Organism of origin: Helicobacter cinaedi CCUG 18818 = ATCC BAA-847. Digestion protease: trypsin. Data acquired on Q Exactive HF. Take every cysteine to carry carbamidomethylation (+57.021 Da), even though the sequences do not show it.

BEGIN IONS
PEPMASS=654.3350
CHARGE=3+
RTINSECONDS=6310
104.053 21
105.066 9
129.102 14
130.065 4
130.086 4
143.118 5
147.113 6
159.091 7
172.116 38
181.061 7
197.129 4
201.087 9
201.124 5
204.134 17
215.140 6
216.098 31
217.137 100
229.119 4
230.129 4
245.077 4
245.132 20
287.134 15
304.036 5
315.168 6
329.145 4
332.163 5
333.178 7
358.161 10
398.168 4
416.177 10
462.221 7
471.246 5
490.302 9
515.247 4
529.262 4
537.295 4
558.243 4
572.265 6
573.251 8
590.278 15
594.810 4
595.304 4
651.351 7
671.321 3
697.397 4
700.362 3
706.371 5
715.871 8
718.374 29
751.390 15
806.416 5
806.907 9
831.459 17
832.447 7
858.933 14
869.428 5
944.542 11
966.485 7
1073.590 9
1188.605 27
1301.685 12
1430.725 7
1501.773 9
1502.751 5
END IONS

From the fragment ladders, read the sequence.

The neutral mass is 1959.983 Da for the 3+ precursor at m/z 654.3350.

y ions in order from the C-terminus, measured from water plus a proton (19.018):
y1 147.113: +128.095 = K
y2 204.134: +57.021 = G
y3 333.178: +129.044 = E
y4 462.221: +129.043 = E
y5 590.278: +128.057 = Q
y6 718.374: +128.096 = K
y7 831.459: +113.085 = L/I
y8 944.542: +113.083 = L/I
y9 1073.590: +129.048 = E
y10 1188.605: +115.015 = D
y11 1301.685: +113.080 = L/I
y12 1430.725: +129.040 = E
y13 1501.773: +71.048 = A
Intact peptide (MH+) less the final y ion: 459.22 = a gap, left open

b series from the N-terminal end, starting value H+ (1.007):
b2 245.132: +244.125 = a gap that may be F + P, or L/I + M (this step gives no order)
b3 332.163: +87.031 = S

Between the cleavages of b 332.163 and y 1501.773, by the precursor mass: 128.06 = Q

The steps fix <gap 244.125>SQAELDELLKQEEGK, where a mass stands for residues that they leave open. Each L may be isoleucine.

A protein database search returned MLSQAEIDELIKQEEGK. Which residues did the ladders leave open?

- ML: calculated 244.125, observed 244.125
Total: 1959.982 Da calculated, 1959.983 Da from the precursor.

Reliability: near certain
Peaks accounted for:
imm M 104.05
y1-H2O+ 129.10
y1-NH3+ 130.09
y1+ 147.11
AE internal 201.09
LS internal 201.12
y2+ 204.13
SQ internal 216.10
a2+ 217.14
ID internal 229.12
DE internal 245.08
b2+ 245.13
SQA internal 287.13
y3-H2O+ 315.17
QAE internal 329.15
b3+ 332.16
y3+ 333.18
EID internal 358.16
SQAE internal 416.18
y4+ 462.22
IDEL internal 471.25
KQEE internal 515.25
y9++ 537.30
y5-H2O+ 572.27
y5-NH3+ 573.25
y5+ 590.28
y10++ 594.81
y11++ 651.35
y6-H2O+ 700.36
y12++ 715.87
y6+ 718.37
y13++ 751.39
y14-NH3++ 806.91
y7+ 831.46
y15++ 858.93
y8+ 944.54
y9+ 1073.59
y10+ 1188.61
y11+ 1301.69
y12+ 1430.73
y13+ 1501.77